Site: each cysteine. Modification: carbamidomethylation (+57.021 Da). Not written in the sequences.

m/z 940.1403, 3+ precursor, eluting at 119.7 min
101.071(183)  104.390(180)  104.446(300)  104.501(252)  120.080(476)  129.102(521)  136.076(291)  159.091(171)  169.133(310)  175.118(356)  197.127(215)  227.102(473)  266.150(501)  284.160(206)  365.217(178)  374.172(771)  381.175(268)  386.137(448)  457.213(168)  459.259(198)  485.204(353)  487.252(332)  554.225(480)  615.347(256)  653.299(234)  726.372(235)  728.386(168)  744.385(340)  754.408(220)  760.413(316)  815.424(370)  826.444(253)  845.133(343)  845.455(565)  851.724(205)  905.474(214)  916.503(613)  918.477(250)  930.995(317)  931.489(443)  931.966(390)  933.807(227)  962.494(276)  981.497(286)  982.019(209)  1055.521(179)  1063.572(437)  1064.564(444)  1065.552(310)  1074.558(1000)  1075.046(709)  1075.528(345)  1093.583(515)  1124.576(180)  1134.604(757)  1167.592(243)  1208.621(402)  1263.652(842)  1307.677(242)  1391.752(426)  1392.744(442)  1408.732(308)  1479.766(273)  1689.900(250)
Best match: [+42.0106]-MDPVSVWGNTPLATVDPEIHDLIEK
Assignment confidence: 0.90
Modified residues: acetylation on the N-terminus; Formula: C126H196N30O41S; Monoisotopic mass: 2817.3895 Da; Matched intensity: 34%; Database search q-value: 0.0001
Fragment ions: 754.41 y6 | 1093.58 y9 +PEI | 1208.62 y10 +D | 1307.68 y11 +V | 1408.73 y12 +T | 1479.77 y13 +A | 1689.90 y15 +PL | 845.46 y15(2+) | 981.50 y18(2+) +GNT | 1074.56 y19(2+) +W | 1167.59 y21(2+) +SV | 386.14 b3 +[+42.0106]-MDP | 485.20 b4 +V | 129.10 y1-H2O | 1065.55 y19-H2O(2+) | 554.23 b5-H2O | 653.30 b6-H2O | 457.21 a4 | 266.15 int PVS-H2O | 284.16 int PVS | 159.09 immonium W

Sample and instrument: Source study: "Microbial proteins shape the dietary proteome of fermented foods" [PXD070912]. Experimental condition: material: tempeh; extract: SDS lysate, S-Trap tryptic peptides. Proteins were proteolysed with trypsin. Instrument used: Orbitrap Exploris 480. Fragmentation used: HCD.